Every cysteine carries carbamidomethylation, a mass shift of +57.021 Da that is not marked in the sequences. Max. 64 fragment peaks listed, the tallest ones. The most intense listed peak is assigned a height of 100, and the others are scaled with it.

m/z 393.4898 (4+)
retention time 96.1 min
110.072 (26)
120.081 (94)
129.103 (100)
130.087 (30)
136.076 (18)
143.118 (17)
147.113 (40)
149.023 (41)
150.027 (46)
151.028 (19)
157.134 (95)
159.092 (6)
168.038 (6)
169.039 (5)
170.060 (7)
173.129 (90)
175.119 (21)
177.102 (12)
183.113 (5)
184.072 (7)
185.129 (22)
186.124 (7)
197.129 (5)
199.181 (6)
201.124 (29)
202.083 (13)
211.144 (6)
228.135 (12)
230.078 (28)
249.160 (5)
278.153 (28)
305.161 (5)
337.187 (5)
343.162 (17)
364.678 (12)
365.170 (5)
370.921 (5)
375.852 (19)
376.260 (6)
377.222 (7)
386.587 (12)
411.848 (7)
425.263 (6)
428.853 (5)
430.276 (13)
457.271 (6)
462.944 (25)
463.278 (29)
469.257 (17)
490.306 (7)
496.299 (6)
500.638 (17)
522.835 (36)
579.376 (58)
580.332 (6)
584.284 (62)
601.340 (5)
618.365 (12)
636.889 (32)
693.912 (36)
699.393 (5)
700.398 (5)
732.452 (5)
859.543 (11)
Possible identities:
1) ALNDLGKKIQLVMK	confident
Modified residues: none
Chemical formula: C70H127N19O19S
Calculated mass: 1569.9276 Da
Mass error: +1.6 ppm
Protein: Heat shock 70 kDa protein 4L (HSPA4L, O95757)
Residues: 701-714
Organism: Homo sapiens
Neutral mass: 1569.930 Da
Residues whose order the peaks leave open: G6-K7, K8-I9
Fragment annotation: 147.113 is y_1 | 278.153 is y_2 | 377.222 is y_3 | 490.306 is y_4 | 618.365 is y_5 | 859.543 is y_7 | 430.276 is y_7++ | 522.835 is y_9++ | 579.376 is y_10++ | 386.587 is y_10+++ | 636.889 is y_11++ | 693.912 is y_12++ | 462.944 is y_12+++ | 500.638 is y_13+++ | 185.129 is b_2 | 129.103 is y_1-H2O | 130.087 is y_1-NH3 | 601.340 is y_5-NH3 | 157.134 is a_2 | 343.162 is int LND | 463.278 is y_12+++ M+1

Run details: Sample source (organism): Homo sapiens. Sample conditions: strain: K562; material: cytoplasmic fraction; extract: total protein; method: nanoLC-MS/MS Q Exactive Plus, data-dependent. The protease here was trypsin. Fragmentation method: HCD.